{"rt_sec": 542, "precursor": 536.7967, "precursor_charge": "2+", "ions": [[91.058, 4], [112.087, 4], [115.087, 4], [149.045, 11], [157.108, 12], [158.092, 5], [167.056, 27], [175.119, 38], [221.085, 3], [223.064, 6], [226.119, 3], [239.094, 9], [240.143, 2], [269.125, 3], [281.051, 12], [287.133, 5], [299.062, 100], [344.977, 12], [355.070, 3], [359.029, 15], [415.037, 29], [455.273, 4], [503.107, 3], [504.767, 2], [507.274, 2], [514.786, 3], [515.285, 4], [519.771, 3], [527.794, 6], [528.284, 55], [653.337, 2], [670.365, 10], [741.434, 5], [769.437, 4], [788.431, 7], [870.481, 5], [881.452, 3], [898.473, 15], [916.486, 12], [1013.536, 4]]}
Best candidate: RQAVTNVER [very strong, 99%]
Modifications: none | Formula: C43H77N17O15 | Calculated mass: 1071.5785 Da | Mass error: +0.3 ppm | Intensity explained: 42% | Bond coverage: 6 of 8 | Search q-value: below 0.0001 | Protein: Chaperone protein DnaK (dnaK, Q0RBC4) | Taxon: Frankia alni | Precursor neutral mass: 1071.579 Da | Residues the ladder does not order: A3-V4, T5-N6
Interpreted peaks: 112.09 (imm R-NH3), 157.11 (y(1)-H2O), 158.09 (y(1)-NH3), 175.12 (y(1)), 287.13 (y(2)-NH3), 455.27 (b(4)), 527.79 (precursor-H2O++), 528.28 (precursor-NH3++), 653.34 (b(6)-NH3), 670.37 (b(6)), 741.43 (a(7)), 769.44 (b(7)), 788.43 (y(7)), 870.48 (a(8)), 881.45 (b(8)-NH3), 898.47 (b(8)), 916.49 (y(8))

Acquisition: The biological material was derived from Frankia alni ACN14a. The sample: strain: ACN14a. The protease here was trypsin. Run on Q Exactive.